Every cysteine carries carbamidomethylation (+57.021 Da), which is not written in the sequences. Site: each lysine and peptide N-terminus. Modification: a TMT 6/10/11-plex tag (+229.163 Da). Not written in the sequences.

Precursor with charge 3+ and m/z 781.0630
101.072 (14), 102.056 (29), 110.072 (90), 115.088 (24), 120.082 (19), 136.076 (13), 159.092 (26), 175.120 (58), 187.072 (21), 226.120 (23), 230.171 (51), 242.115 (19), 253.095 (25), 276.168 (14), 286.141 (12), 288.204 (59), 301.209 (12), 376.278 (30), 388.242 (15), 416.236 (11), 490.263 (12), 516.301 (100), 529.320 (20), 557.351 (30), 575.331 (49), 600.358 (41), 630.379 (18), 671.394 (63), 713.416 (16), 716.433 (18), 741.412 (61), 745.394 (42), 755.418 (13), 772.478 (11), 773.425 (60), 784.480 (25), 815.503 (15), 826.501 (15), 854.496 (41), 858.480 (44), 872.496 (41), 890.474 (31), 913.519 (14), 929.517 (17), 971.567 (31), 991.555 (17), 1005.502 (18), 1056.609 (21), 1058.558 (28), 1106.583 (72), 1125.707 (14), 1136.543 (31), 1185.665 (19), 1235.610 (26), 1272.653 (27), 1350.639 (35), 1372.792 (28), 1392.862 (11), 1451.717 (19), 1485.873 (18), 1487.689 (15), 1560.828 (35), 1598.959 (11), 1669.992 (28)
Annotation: imm. Q (101.072), imm. H (110.072), imm. W (159.092), y1 (175.120), cleaved tag (230.171), y2 (276.168), b1 (301.209), b2 (388.242), b3 (516.301), y4 (575.331), a5 (713.416), b5 (741.412), a6 (826.501), b6 (854.496), y7 (890.474), b7 (991.555), y8 (1005.502), b8 (1106.583), y9 (1136.543), y10 (1235.610), y11 (1350.639), b11 (1451.717), y12 (1487.689)
Possible sequences:
1) ASQPQLHDVMDISDWLTR [0.99]
Mods: only the fixed ones | Elemental formula: C99[13C]4H162N27[15N]O32S | Calculated monoisotopic mass: 2340.1735 Da | Explained intensity: 44% | Protein match: Biopolymer transport protein ExbB (exbB1, Q0K8Q1) | Taxon: Cupriavidus necator

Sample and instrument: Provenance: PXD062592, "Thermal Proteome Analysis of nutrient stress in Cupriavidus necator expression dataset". Sample: Cupriavidus necator H16. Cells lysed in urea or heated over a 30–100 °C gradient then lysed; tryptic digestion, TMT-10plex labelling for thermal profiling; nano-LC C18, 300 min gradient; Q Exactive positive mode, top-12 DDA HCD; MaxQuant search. Recorded for this sample: strain: H16; material: cells. Protein cleavage by trypsin. Source instrument: Q Exactive. Processing: isotope clusters collapsed and converted to charge 1; other peaks left as measured.